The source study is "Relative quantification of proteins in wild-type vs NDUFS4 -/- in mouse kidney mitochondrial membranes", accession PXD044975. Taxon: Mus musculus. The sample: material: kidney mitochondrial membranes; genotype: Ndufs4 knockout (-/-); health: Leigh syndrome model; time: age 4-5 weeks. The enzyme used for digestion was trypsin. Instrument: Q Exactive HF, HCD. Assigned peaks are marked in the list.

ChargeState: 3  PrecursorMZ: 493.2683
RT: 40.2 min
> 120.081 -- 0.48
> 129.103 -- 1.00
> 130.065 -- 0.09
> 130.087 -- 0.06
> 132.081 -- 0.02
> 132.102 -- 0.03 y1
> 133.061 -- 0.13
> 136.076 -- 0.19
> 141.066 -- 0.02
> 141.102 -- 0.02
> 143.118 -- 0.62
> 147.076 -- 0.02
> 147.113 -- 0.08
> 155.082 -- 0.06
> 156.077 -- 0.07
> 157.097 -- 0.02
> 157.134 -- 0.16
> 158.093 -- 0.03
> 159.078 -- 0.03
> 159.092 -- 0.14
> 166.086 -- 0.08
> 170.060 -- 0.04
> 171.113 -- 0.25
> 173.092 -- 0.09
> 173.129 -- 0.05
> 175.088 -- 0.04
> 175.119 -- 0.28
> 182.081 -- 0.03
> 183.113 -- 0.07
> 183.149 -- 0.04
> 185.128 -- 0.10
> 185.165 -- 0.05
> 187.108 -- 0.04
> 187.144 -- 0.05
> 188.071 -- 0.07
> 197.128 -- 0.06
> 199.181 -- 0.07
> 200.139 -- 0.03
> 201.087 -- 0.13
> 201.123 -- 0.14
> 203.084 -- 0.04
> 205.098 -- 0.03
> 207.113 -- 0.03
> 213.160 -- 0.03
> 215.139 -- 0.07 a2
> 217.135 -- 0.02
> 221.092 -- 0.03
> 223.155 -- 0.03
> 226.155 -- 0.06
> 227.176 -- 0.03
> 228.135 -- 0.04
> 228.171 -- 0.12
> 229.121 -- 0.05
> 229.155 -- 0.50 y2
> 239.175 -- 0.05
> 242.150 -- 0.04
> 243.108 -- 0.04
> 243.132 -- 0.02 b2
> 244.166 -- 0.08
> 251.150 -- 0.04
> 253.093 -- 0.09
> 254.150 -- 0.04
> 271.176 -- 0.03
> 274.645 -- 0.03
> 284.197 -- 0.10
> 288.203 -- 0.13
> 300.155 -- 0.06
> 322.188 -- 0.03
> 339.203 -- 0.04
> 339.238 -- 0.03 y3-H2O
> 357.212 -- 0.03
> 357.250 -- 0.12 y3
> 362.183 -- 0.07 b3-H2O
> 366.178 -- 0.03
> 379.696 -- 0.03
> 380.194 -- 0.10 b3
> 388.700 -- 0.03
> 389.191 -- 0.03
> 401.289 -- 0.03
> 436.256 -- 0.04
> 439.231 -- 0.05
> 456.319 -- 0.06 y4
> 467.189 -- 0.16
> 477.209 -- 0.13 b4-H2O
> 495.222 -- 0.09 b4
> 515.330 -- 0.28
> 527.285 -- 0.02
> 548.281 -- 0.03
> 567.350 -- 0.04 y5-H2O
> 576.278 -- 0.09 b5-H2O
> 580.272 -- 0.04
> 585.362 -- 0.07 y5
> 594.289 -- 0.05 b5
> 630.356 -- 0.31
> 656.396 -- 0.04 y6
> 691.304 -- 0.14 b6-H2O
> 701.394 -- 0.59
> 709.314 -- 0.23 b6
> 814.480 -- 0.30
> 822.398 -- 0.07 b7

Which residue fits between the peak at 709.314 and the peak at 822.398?
The two peaks differ by 113.084; this matches leucine or isoleucine (L/I), residue mass 113.084.

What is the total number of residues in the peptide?
13 residues.

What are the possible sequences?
{"ELHDVDLAEVKPL": "99%"}

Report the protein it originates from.
Protein NDRG1 (Ndrg1, Q62433), residues 4 to 16.

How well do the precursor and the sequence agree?
Calculation gives m/z 493.2681, hence an error of +0.4 ppm.

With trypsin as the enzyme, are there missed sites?
Zero missed sites.

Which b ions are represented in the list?
b2, b3, b4, b5, b6 and b7.